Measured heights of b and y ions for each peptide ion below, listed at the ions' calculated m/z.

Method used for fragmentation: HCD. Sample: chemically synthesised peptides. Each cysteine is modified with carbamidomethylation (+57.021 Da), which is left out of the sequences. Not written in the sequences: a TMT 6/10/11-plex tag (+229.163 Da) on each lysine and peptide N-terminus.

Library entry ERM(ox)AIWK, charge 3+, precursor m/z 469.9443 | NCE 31
258.1606 26 b2++
281.6812 7 y2++
331.6783 11 b3++
338.2232 3 y3++
359.2128 5 b1
367.1968 6 b4++
376.2757 43 y1
423.7389 6 b5++
447.2595 1 y5++
515.3139 3 b2
516.7786 3 b6++
525.3100 4 y6++
562.3550 100 y2
675.4391 16 y3
746.4763 18 y4
846.4705 2 b5
893.5116 2 y5
1032.5498 2 b6

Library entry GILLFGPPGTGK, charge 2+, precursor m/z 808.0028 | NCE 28
287.1917 9 b1
376.2757 3 y1
393.2396 9 y6++
400.2757 29 b2
433.2972 12 y2
513.3598 48 b3
534.3448 6 y3
626.4438 79 b4
688.4191 15 y5
773.5123 82 b5
785.4719 88 y6
830.5338 70 b6
842.4933 100 y7
989.5618 59 y8
1102.6458 21 y9
1182.7084 6 b10
1215.7299 17 y10

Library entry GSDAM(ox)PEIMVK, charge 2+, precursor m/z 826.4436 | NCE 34
287.1917 8 b1
374.2237 7 b2
376.2757 68 y1
475.3441 29 y2
489.2506 100 b3
560.2878 39 b4
606.3846 33 y3
707.3232 22 b5
719.4687 19 y4
848.5113 3 y5
933.4185 5 b7
945.5640 47 y6
1046.5026 4 b8
1092.5995 1 y7
1163.6366 2 y8
1177.5431 4 b9
1276.6115 2 b10

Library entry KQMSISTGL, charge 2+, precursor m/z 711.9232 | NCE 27
132.1019 2 y1
189.1234 5 y2
290.1711 7 y3
377.2031 7 y4
467.2832 23 b4++
490.2871 2 y5
523.8253 69 b5++
567.3413 79 b6++
587.4281 6 b1
617.8651 100 b7++
646.3759 78 b8++
715.4867 4 b2
836.4182 2 y8
846.5272 6 b3
933.5592 5 b4
1046.6433 9 b5
1133.6753 6 b6

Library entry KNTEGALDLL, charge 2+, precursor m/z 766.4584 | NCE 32
245.1860 3 y2
494.7950 8 b5++
530.3136 21 b6++
586.8556 11 b7++
644.3691 100 b8++
700.9111 13 b9++
931.5613 2 b4
988.5828 1 b5
1059.6199 3 b6
1172.7040 1 b7
1287.7308 2 b8

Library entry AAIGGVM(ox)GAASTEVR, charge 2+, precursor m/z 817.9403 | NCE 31
175.1190 42 y1
274.1874 93 y2
301.2073 63 b1
372.2444 100 b2
403.2299 9 y3
469.2240 2 y9++
485.3285 93 b3
504.2776 8 y4
542.3500 23 b4
591.3097 6 y5
599.3714 18 b5
662.3468 8 y6
698.4398 33 b6
733.3839 6 y7
790.4053 21 y8
845.4752 6 b7
902.4967 3 b8
937.4407 6 y9
973.5338 6 b9
1036.5092 2 y10
1044.5709 6 b10
1093.5306 5 y11
1131.6029 2 b11
1150.5521 18 y12
1232.6506 2 b12
1263.6361 7 y13
1334.6732 6 y14
1361.6932 7 b13

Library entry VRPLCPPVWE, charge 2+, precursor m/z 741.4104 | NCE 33
148.0604 2 y1
329.2386 4 b1
334.1397 29 y2
428.2572 15 b5++
476.7836 61 b6++
485.3397 6 b2
525.3100 49 b7++
530.2609 4 y4
574.8442 100 b8++
627.3137 32 y5
667.8839 31 b9++
695.4766 3 b4
855.5072 10 b5
952.5600 1 b6
1148.6812 25 b8
1153.5823 2 y9

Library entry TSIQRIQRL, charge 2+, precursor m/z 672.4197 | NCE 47
132.1019 10 y1
288.2030 19 y2
331.2179 60 b1
408.2505 29 b5++
416.2616 39 y3
418.2499 92 b2
464.7925 6 b6++
528.8218 16 b7++
529.3456 20 y4
531.3340 100 b3
606.8724 21 b8++
659.3926 55 b4
813.5054 5 y6

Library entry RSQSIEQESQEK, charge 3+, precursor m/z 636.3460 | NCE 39
193.6393 4 b1++
237.1553 3 b2++
301.1846 4 b3++
344.7006 27 b4++
376.2757 83 y1
386.2713 5 b1
401.2426 18 b5++
465.7639 100 b6++
473.3033 3 b2
505.3183 81 y2
529.7932 84 b7++
594.3145 84 b8++
601.3619 5 b3
633.3769 39 y3
637.8306 31 b9++
688.3940 19 b4
701.8598 17 b10++
720.4089 84 y4
766.3811 10 b11++
801.4780 8 b5
849.4515 35 y5
930.5206 27 b6
977.5101 13 y6
1058.5792 9 b7
1106.5527 4 y7
1187.6218 7 b8